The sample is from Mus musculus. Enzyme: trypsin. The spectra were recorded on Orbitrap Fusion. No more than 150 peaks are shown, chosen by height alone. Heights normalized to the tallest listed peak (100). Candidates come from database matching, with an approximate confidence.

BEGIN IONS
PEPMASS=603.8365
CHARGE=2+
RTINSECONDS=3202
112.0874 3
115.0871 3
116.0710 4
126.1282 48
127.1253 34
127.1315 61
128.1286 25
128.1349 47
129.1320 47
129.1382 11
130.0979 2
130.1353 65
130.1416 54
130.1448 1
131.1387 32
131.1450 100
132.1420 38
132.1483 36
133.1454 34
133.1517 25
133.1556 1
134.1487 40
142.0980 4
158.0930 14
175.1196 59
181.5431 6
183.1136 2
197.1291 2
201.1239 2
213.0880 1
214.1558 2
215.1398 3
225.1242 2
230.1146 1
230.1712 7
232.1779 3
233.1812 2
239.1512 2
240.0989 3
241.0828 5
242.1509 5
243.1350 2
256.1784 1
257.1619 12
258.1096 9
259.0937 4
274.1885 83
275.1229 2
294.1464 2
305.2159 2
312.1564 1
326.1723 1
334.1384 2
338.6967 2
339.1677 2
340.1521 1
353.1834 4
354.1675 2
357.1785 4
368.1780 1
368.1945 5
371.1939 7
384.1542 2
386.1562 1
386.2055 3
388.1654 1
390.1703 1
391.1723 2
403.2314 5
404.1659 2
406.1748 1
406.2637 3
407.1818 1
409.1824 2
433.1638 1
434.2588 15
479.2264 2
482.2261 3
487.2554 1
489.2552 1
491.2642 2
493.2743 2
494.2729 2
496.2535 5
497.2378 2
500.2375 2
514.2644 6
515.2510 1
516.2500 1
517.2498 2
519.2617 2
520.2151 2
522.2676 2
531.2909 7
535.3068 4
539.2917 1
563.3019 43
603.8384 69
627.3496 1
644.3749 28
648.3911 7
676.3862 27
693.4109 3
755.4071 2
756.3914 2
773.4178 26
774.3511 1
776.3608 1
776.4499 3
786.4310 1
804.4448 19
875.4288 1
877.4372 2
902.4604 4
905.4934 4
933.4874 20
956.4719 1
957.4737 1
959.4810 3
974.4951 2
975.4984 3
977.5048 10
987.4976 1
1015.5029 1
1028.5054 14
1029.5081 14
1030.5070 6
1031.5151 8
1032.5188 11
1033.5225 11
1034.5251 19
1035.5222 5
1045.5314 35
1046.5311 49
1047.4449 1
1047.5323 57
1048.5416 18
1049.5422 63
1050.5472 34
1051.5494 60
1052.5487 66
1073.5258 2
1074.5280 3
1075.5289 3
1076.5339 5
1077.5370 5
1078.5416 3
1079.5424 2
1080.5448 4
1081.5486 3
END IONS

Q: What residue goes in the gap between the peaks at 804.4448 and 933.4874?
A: The distance between the peaks is 129.0426, which fits the residue mass of glutamate (E), 129.0426.

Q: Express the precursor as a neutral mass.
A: Neutral mass = 2 × (m/z − 1.00728) = 1205.658 Da.

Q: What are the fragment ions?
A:
tag reporter 131.1450
y2 274.1885
precursor²⁺ 603.8384
tag reporter 130.1353
tag reporter 127.1315
y1 175.1196
tag reporter 130.1416
tag reporter 126.1282
tag reporter 129.1320
tag reporter 128.1349
b2 563.3019
tag reporter 134.1487
tag reporter 132.1420
tag reporter 132.1483
tag reporter 133.1454
tag reporter 127.1253
tag reporter 131.1387
y5 644.3749
b3 676.3862
y6 773.4178
tag reporter 128.1286
tag reporter 133.1517
b5 933.4874
b4 804.4448
b1 434.2588
y1-NH3 158.0930
y2-NH3 257.1619
tag reporter 129.1382
int EIQ 371.1939
y4 531.2909
a3 648.3911
y4-NH3 514.2644
y3 403.2314
a2 535.3068
a5 905.4934
int QEV 357.1785
int EIQ-H2O 353.1834
a4 776.4499
a1 406.2637
immonium R-NH3 112.0874
y3-NH3 386.2055
int QEV-H2O 339.1677
int EIQE 500.2375
tag ion 305.2159
y6-H2O 755.4071
y6-NH3 756.3914
tag reporter 133.1556
b4-H2O 786.4310
y2-H2O 256.1784
tag reporter 130.1448
y5-NH3 627.3496

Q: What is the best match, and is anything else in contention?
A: (+304.21)-EEIQEVR [90%]; or (+304.21)-EELQEVR [10%]
These differ only by I and L, which have the same mass.

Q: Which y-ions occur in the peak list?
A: y1, y2, y3, y4, y5 and y6.

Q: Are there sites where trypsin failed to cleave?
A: No, none.